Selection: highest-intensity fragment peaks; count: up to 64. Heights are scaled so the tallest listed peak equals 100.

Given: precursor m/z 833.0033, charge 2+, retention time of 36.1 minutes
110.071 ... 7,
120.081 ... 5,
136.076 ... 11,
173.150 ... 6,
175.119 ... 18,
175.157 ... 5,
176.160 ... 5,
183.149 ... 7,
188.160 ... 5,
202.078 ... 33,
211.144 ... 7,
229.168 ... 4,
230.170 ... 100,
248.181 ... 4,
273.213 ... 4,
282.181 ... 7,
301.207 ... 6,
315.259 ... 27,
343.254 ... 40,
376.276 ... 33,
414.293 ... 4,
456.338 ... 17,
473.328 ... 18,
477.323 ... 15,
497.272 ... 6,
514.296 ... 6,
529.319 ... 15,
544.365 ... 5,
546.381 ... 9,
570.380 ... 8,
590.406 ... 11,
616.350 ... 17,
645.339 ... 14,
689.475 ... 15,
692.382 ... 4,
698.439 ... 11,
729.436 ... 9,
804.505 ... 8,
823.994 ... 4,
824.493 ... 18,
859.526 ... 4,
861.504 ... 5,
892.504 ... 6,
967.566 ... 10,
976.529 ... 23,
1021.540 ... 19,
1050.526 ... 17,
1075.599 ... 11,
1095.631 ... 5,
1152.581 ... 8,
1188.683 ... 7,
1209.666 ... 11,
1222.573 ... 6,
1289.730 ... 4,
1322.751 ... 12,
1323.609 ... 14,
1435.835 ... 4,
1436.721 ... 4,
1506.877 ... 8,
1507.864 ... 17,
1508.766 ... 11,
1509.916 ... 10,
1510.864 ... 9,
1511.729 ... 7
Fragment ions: {"376.276": "y1 +K(tmt)", "477.323": "y2 +T", "590.406": "y3 +L", "689.475": "y4 +V", "804.505": "y5 +D", "967.566": "y6 +Y", "1095.631": "y7 +Q", "1209.666": "y8 +N", "1322.751": "y9 +I", "343.254": "b1 +(tmt)-I", "456.338": "b2 +I", "570.380": "b3 +N", "698.439": "b4 +Q", "861.504": "b5 +Y", "976.529": "b6 +D", "1075.599": "b7 +V", "1188.683": "b8 +L", "1289.730": "b9 +T", "315.259": "a1", "823.994": "precursor-H2O^2+", "824.493": "precursor-NH3^2+", "136.076": "immonium Y", "230.170": "cleaved tag"}
Proposed peptide: (tmt)-IINQYDVLTK(tmt) [99%]
Monoisotopic mass: 1663.9915 Da
Backbone bonds with an ion: 9 of 9
From protein: VWA domain-containing protein (EG352_20450, A0AAD0Z2S2)
Residues: 511-520
Measured neutral mass: 1663.992 Da

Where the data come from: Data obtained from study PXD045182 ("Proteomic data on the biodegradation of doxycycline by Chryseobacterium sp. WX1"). Organism of origin: Chryseobacterium sp. P567. Recorded for this sample: strain: WX1; material: cells; time: 24 h; medium: doxycycline degradation medium. The digesting enzyme was trypsin. The fragmentation method was HCD, and the measurements were made on Orbitrap Exploris 480.